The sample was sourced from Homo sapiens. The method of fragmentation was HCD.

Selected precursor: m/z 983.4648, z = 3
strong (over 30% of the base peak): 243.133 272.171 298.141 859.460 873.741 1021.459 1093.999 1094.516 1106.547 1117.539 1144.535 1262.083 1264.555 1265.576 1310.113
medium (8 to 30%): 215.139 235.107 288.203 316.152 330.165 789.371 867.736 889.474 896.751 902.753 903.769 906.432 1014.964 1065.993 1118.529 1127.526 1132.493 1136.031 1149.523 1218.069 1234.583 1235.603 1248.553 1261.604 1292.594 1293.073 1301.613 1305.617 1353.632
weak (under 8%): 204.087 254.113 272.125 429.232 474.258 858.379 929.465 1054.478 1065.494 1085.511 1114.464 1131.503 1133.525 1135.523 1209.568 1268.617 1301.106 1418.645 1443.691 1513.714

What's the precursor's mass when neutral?
Computed: 2947.373 Da. Method: (m/z − 1.00728) × 3.

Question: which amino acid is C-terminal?
Lysine, symbol K.

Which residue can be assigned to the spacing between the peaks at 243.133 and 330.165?
The gap is 87.032, which matches serine (S), residue mass 87.032.

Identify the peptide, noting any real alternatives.
1. LESPSFTGTGDTEIAHATEDLENNGSKK | 99%

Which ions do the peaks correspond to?
215.139 -> a2; 243.133 -> b2; 254.113 -> int. SPS-H2O; 272.125 -> int. SPS; 330.165 -> b3; 873.741 -> y25+++; 889.474 -> y8; 902.753 -> y26+++; 1014.964 -> y19++; 1021.459 -> b20-H2O++; 1065.494 -> y20++; 1065.993 -> y20++ isotope; 1085.511 -> y21-NH3++; 1093.999 -> y21++; 1133.525 -> y10; 1135.523 -> y22-H2O++; 1136.031 -> y22-NH3++; 1144.535 -> y22++; 1209.568 -> y23-NH3++; 1218.069 -> y23++; 1234.583 -> y11; 1261.604 -> y24++; 1265.576 -> b24++; 1301.106 -> y25-H2O++; 1301.613 -> y25-NH3++; 1305.617 -> y12; 1310.113 -> y25++; 1353.632 -> y26++; 1513.714 -> y14